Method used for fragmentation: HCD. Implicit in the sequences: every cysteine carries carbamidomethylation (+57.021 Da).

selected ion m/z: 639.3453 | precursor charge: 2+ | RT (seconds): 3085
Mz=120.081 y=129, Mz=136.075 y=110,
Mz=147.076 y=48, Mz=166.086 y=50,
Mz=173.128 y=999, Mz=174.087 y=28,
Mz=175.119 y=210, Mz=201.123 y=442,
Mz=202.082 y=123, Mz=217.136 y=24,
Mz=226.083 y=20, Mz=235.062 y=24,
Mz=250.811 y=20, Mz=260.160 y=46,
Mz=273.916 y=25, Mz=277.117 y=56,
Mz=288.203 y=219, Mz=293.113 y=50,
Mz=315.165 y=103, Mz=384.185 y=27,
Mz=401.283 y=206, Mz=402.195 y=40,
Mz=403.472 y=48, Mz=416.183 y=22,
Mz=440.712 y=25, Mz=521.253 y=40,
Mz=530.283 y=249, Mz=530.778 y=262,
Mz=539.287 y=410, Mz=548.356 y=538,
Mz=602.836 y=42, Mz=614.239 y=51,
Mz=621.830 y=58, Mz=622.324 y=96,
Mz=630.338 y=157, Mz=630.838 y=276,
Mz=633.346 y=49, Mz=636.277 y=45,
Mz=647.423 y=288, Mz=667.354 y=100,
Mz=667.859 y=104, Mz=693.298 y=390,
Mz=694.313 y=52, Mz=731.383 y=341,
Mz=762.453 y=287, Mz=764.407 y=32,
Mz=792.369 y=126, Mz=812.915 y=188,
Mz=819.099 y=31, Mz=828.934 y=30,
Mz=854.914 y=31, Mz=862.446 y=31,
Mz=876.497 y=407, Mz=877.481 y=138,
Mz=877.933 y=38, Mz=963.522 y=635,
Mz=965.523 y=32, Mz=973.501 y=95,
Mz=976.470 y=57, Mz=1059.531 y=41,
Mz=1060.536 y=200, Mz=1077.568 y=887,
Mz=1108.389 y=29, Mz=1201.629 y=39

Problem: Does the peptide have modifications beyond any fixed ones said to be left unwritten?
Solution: No reportable modification.

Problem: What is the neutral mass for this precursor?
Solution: It is 1276.676 Da, since (m/z − 1.00728) × 2 gives that value.

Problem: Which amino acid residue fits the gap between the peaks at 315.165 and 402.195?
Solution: Observed difference: 87.030. Matching residue: serine (S). Residue mass: 87.032.

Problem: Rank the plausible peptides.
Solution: SLNSNDVFLLR [99%]

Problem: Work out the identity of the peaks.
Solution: 120.08 [Imm-F], 173.13 [a_2], 174.09 [internal NS-CO], 175.12 [y_1], 201.12 [b_2], 202.08 [internal NS], 288.20 [y_2], 315.17 [b_3], 384.19 [b_4-H2O], 401.28 [y_3], 402.20 [b_4], 530.28 [y_9-H2O^2], 530.78 [y_9-NH3^2], 539.29 [y_9^2], 548.36 [y_4], 614.24 [b_6-NH3], 630.34 [prec-H2O^2], 630.84 [prec-NH3^2], 647.42 [y_5], 762.45 [y_6], 876.50 [y_7], 963.52 [y_8], 1060.54 [y_9-NH3], 1077.57 [y_9]

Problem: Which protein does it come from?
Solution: Advillin (AVIL, O75366), residues 536 to 546.

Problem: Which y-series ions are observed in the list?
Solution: y1, y2, y3, y4, y5, y6, y7, y8 and y9.